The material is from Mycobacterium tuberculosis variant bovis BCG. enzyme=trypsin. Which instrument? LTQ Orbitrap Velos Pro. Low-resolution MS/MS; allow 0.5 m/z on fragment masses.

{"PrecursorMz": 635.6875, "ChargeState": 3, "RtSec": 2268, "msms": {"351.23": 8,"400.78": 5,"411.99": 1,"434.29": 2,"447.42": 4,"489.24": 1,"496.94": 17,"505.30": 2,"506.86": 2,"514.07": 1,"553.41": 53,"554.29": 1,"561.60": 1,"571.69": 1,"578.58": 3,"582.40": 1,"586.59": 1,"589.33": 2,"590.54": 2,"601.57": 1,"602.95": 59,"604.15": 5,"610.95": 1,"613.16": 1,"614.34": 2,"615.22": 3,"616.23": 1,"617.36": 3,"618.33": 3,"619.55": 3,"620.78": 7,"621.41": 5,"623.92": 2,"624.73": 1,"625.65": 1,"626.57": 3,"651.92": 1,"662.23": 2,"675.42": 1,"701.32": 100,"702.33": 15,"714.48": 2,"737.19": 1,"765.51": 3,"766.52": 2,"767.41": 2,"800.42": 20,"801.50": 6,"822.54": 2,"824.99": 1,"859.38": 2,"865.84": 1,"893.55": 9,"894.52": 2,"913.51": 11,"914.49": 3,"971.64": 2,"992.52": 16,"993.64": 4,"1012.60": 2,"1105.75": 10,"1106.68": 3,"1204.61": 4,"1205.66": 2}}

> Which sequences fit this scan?
PLVDQVIGAVIVPDQGER
ID confidence: 0.99

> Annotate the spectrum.
- 351.23: y6(2+)
- 400.78: y7(2+)
- 447.42: b9(2+)
- 496.94: b10(2+)
- 553.41: b5 or b11(2+)
- 602.95: b12(2+)
- 701.32: y6
- 702.33: y6 13C
- 765.51: b7
- 800.42: y7
- 893.55: b9
- 894.52: b9 13C
- 913.51: y8
- 914.49: y8 13C
- 992.52: b10
- 993.64: b10 13C
- 1105.75: b11
- 1106.68: b11 13C
- 1204.61: b12
- 1205.66: b12 13C